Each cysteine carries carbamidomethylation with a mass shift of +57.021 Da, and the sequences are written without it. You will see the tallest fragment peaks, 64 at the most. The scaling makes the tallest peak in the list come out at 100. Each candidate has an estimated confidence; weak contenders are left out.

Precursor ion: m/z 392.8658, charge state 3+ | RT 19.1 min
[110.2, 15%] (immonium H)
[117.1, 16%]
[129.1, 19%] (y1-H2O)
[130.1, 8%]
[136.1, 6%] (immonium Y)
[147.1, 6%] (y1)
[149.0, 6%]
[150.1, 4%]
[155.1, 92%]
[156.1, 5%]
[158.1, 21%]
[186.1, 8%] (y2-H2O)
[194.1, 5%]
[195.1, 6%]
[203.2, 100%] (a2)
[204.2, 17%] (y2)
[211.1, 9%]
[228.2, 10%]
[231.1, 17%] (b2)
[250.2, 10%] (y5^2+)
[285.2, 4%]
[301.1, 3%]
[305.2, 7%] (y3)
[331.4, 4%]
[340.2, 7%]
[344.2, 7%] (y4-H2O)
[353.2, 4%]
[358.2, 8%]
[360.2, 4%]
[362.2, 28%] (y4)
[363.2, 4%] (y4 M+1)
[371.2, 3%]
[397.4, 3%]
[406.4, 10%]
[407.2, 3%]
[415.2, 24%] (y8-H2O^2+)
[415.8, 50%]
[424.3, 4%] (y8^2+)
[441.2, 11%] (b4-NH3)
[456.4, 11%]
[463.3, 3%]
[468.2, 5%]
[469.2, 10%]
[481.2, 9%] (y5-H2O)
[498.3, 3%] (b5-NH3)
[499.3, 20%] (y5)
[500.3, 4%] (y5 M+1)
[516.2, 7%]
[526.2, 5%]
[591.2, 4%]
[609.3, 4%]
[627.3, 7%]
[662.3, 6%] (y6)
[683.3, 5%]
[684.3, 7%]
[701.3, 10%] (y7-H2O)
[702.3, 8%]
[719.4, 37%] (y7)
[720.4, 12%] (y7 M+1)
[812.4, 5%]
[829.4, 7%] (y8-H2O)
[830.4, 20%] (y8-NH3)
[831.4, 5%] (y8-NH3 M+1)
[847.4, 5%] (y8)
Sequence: VMVQGYHGTGK - almost certain
Formula: C51H81N15O15S
Monoisotopic mass: 1175.5757 Da
Precursor mass error: -0.1 ppm
Intensity explained: 53%
Bonds covered: 9 of 10
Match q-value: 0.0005
Neutral mass: 1175.576 Da

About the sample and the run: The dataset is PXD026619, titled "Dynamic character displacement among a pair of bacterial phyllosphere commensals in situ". Species listed for the study: Rhizobium sp. Leaf68 and Sphingomonas sp. Leaf257. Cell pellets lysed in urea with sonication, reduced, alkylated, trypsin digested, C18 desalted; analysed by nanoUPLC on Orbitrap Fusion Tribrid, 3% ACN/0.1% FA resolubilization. The enzyme used for digestion was trypsin. These are HCD spectra acquired on Orbitrap Fusion. Fragment tolerance: 0.5 m/z.